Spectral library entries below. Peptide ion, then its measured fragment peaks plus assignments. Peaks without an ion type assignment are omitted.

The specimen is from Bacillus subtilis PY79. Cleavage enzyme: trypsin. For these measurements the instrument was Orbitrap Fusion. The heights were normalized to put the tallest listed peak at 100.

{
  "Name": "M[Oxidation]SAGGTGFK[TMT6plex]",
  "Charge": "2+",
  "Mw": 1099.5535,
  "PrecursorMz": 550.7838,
  "mz": [580.367,795.458,376.277,235.075,230.171,523.346,738.437,866.495,681.415,207.080,306.113,242.114,777.448,171.077,953.528,935.516,217.065,360.717,720.426,288.102],
  "relInt": [100,99,79,60,48,44,43,41,37,25,23,20,19,19,18,12,10,9,9,8],
  "annotation": ["y3+","y6+","y1+","b2+","intact tag","y2+","y5+","y7+","y4+","a2+","b3+","b3-CH4SO+","y6-H2O+","b2-CH4SO+","y8+","y8-H2O+","b2-H2O+","y5-H2O++","y5-H2O+","b3-H2O+"]
}
Reliability: 99%

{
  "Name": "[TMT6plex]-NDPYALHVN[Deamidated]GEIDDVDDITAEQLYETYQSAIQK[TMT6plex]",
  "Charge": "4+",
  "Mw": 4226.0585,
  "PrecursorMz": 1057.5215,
  "mz": [2112.963,1783.840,459.242,504.337,1440.701,376.277,903.480,775.491,1997.936,1040.542,617.421,790.397,230.171,2310.088,1553.779,1882.906,136.076,688.459,1668.812,1254.634,1066.614,2095.950,110.072,903.555,1139.604,1167.661,886.524,487.310,719.359,1311.660,1012.545,173.092,1296.705,155.082],
  "relInt": [100,47,41,31,29,26,25,24,24,23,19,19,18,18,18,17,17,14,14,13,8,8,8,8,8,8,8,6,6,6,5,5,4,4],
  "annotation": ["b17+","b14+","b2+","y2+","b11+","y1+","b6+","y5+","b16+","b7+","y3+","b5+","intact tag","b19-NH3+","b12+","b15+","Imm-Y","y4+","b13+","b9+","y7+","b17-NH3+","Imm-H","y6+","b8+","y8+","y6-NH3+","y2-NH3+","b4+","b10+","a7+","TA internal","y9+","TA-H2O internal"]
}
Reliability: 99%

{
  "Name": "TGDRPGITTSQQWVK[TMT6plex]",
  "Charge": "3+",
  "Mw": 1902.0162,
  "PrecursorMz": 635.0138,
  "mz": [376.277,475.346,661.426,230.171,159.092,697.365,669.370,1214.617,1086.556,958.499,798.413,772.458,871.466,430.206,584.279,789.486,1242.613,968.484,780.402,1114.550,899.462,986.496,101.071,216.098,881.449],
  "relInt": [100,92,53,48,35,29,29,23,19,16,15,15,14,14,12,12,11,10,10,10,9,9,9,8,7],
  "annotation": ["y1+","y2+","y3+","intact tag","Imm-W","b7+","a7+","a12+","a11+","a10+","b8+","y4-NH3+","a9+","b4+","b6+","y4+","b12+","b10-H2O+","b8-H2O+","b11+","b9+","b10+","Imm-Q","SQ internal","b9-H2O+"]
}
Reliability: 99%